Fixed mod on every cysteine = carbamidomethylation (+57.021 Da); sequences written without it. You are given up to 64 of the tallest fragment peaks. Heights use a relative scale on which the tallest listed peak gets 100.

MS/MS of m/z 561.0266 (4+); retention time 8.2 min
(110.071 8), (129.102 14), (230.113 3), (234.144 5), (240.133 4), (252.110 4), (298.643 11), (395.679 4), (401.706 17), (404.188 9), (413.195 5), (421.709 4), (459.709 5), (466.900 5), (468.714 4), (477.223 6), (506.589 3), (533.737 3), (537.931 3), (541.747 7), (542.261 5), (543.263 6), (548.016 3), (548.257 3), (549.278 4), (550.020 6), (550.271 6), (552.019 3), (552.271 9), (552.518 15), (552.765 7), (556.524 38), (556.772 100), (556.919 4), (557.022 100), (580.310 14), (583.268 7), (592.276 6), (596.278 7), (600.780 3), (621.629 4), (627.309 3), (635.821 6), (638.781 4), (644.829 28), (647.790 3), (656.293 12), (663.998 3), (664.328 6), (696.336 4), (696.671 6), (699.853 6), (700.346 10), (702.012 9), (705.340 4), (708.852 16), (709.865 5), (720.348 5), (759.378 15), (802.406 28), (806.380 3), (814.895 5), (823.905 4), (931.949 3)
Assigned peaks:
- H immonium, 110.071
- y1-H2O, 129.102
- internal QT, 230.113
- y2, 234.144
- b2, 252.110
- b5^2, 298.643
- y7^2, 401.706
- b7-H2O^2, 404.188
- b7^2, 413.195
- b8-NH3^2, 468.714
- b8^2, 477.223
- y13^3, 506.589
- b9^2, 541.747
- y14^3, 549.278
- p-H2O^4, 556.524
- p-NH3^4, 556.772
- p-NH3^4 M+1, 557.022
- y10^2, 580.310
- b10-H2O^2, 583.268
- b10^2, 592.276
- b5, 596.278
- b16^3, 627.309
- y11-H2O^2, 635.821
- y11^2, 644.829
- b11-NH3^2, 647.790
- b11^2, 656.293
- y17^3, 663.998
- y17^3 M+1, 664.328
- y12-H2O^2, 699.853
- y12-NH3^2, 700.346
- y18^3, 702.012
- y12^2, 708.852
- b12^2, 720.348
- y13^2, 759.378
- y7, 802.406
- y14-NH3^2, 814.895
Call: HNKTDQTQETQKPNQTQSK [0.99]
PTMs: none | Formula: C90H149N31O36 | Theoretical neutral mass: 2240.0782 Da | Order not fixed by the main ion series: K3-D5, P13-T16, S18-K19

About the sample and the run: The sample: run type: standard. Fragmentation type: HCD. Origin: chemical peptide synthesis.